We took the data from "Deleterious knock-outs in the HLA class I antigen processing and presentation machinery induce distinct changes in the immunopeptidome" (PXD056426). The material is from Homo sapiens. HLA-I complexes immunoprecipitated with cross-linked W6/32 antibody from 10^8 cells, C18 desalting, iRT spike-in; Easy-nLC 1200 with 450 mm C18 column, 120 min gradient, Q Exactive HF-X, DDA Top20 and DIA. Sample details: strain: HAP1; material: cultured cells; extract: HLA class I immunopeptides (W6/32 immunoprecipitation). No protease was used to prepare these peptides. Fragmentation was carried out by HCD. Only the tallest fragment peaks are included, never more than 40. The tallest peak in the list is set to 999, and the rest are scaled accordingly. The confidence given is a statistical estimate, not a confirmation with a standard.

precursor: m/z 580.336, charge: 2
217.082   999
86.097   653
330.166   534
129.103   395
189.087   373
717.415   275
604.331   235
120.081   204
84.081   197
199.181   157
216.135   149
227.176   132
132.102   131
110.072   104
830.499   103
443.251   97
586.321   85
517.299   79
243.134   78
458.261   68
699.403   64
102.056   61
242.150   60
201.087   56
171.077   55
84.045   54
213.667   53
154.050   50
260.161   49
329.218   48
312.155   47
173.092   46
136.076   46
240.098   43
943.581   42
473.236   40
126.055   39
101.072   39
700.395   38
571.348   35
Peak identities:
* 132.102 = y1 +L
* 260.161 = y2 +Q
* 517.299 = y4 +KE
* 604.331 = y5 +S
* 717.415 = y6 +L
* 830.499 = y7 +L
* 943.581 = y8 +L
* 217.082 = b2 +SE
* 330.166 = b3 +L
* 443.251 = b4 +L
* 242.150 = y2-H2O
* 243.134 = y2-NH3
* 586.321 = y5-H2O
* 699.403 = y6-H2O
* 700.395 = y6-NH3
* 312.155 = b3-H2O
* 189.087 = a2
* 199.181 = int(LL-CO)
* 216.135 = int(SK)
* 227.176 = int(LL)
* 329.218 = int(LSK)
* 458.261 = int(LSKE)
* 473.236 = int(SKEQ)
* 84.045 = Imm-E-H2O
* 84.081 = Imm-K-NH3
* 86.097 = Imm-L/I
* 101.072 = Imm-Q
* 102.056 = Imm-E
Interpretation: SELLLSKEQL (90%); else SELILSKEQL (10%)
Leucine and isoleucine cannot be told apart here.
Mods: none
Matched intensity: 81%
Measured neutral mass: 1158.657 Da
Order taken from the database: S1-E2, K7-E8